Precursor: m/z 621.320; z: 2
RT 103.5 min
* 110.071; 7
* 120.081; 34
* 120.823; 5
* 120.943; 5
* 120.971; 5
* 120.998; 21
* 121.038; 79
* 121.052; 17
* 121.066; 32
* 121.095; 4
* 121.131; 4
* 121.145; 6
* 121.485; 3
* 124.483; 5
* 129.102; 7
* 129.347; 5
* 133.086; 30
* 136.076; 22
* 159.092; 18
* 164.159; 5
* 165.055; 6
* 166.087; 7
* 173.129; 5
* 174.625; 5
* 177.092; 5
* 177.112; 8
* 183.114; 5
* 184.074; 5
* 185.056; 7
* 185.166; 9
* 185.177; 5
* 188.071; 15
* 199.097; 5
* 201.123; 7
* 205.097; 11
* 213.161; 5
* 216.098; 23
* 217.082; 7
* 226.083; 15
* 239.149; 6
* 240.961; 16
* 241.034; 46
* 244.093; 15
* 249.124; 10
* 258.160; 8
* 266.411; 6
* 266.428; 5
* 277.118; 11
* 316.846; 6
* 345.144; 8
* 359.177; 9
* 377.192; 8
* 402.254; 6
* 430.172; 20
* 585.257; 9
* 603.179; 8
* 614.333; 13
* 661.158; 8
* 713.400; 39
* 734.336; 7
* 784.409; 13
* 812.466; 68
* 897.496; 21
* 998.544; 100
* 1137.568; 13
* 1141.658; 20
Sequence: NEWVVRLYY 99%
Mods: none; Monoisotopic mass: 1240.6241 Da; Bonds covered: 6 of 8; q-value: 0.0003; Source protein: Serine/threonine-protein kinase LATS1 (LATS1, O95835); Taxon: Homo sapiens; Order taken from the database: N1-E2
Fragment matches: 998.544 is y7, 812.466 is y6, 713.400 is y5, 216.098 is a2, 136.076 is imm Y, 897.496 is b7, 430.172 is b3, 159.092 is imm W, 244.093 is b2, 226.083 is b2-H2O, 784.409 is b6, 614.333 is y4, 345.144 is y2

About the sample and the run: The sample was sourced from Homo sapiens. HLA class I immunopeptidomics of primary colorectal tumours was combined with matched RNA-seq. The aim was to find tumour-associated and aberrantly expressed tumour-specific antigens, and to test whether microsatellite-stable tumours are antigen poor compared with microsatellite-unstable ones. Each tumour gave one immunoprecipitation, injected twice. The sample: material: primary tumor tissue (large intestine); clinical group: colorectal adenocarcinoma; extract: HLA class I peptides (W6/32 immunoprecipitation). The analysis was done without digesting the sample with a protease. Recorded on Orbitrap Ascend.